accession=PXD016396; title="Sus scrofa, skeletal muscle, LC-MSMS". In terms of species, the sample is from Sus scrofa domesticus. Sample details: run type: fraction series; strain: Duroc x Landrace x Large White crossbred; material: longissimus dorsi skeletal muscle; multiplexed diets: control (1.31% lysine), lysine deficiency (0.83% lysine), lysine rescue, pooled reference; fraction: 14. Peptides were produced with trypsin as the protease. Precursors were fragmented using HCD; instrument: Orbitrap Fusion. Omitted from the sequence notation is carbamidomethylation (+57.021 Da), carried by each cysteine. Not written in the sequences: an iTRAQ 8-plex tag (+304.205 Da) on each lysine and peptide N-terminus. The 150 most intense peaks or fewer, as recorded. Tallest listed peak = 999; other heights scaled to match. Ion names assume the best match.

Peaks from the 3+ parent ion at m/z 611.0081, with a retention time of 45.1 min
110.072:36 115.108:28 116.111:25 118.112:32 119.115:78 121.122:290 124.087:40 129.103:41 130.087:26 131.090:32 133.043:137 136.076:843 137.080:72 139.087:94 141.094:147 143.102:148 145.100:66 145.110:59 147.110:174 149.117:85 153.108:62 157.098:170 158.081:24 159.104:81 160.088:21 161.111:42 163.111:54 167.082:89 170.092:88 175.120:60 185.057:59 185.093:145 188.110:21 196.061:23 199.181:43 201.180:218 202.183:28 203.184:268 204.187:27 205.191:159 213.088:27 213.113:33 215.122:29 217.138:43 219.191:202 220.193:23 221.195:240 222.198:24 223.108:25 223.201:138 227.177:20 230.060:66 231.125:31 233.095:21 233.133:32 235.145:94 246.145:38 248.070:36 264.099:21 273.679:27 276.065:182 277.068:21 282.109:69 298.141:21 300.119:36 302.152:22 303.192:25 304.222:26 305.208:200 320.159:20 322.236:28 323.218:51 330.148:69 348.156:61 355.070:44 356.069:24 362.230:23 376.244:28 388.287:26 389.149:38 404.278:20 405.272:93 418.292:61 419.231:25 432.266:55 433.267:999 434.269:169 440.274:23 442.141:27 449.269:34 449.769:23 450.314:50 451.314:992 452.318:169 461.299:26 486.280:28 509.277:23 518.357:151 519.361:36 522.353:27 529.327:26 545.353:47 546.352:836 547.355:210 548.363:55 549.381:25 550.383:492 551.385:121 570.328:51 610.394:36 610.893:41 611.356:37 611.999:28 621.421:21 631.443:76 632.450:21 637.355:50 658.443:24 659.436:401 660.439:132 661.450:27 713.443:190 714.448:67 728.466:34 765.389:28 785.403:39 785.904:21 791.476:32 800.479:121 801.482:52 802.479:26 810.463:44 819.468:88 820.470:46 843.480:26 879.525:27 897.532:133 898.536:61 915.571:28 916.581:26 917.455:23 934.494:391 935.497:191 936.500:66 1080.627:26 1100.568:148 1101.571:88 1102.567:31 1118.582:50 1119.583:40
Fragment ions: y1 451.314, y2 550.383, y3 713.443, y4 800.479, y5 897.532, y5++ 449.269, b1 433.267, b2 546.352, b3 659.436, b4 819.468, b5 934.494, b7 1118.582, y5-H2O 879.525, b2-NH3 529.327, b5-NH3 917.455, b7-H2O 1100.568, a1 405.272, a2 518.357, a3 631.443, a4 791.476, internal-PS-CO 157.098, internal-PS-H2O 167.082, internal-PS 185.093, internal-LI-CO 199.181, internal-DP 213.088, internal-LI 227.177, internal-CD-CO 248.070, internal-CD 276.065, internal-DPS-H2O 282.109, internal-DPS 300.119, internal-PSY 348.156, internal-ICD 389.149, C(cam) immonium 133.043, Y immonium 136.076, reporter ion 115.108, reporter ion 116.111, reporter ion 118.112, reporter ion 119.115, reporter ion 121.122, Y immonium 13C 137.080, internal-CD 13C 277.068, b1 13C 434.269, y5++ 13C 449.769, y1 13C 452.318, a2 13C 519.361, b2 13C 547.355, b2 13C2 548.363, y2 13C 551.385, a3 13C 632.450, b3 13C 660.439, y3 13C 714.448, y4 13C 801.482, y4 13C2 802.479, b4 13C 820.470, y5 13C 898.536, b5 13C 935.497, b5 13C2 936.500, b7-H2O 13C 1101.571, b7-H2O 13C2 1102.567, b7 13C 1119.583
Rank 1: QLICDPSYVK
ID confidence: 99%
Close rivals: -
Molecular formula: C68[13C]14H135N19[15N]2O23S; Precursor mass error: -8.0 ppm; Share of listed intensity explained: 66%; Bonds covered: 9 of 9; Neutral mass: 1830.002 Da; Order not shown by the fragments: none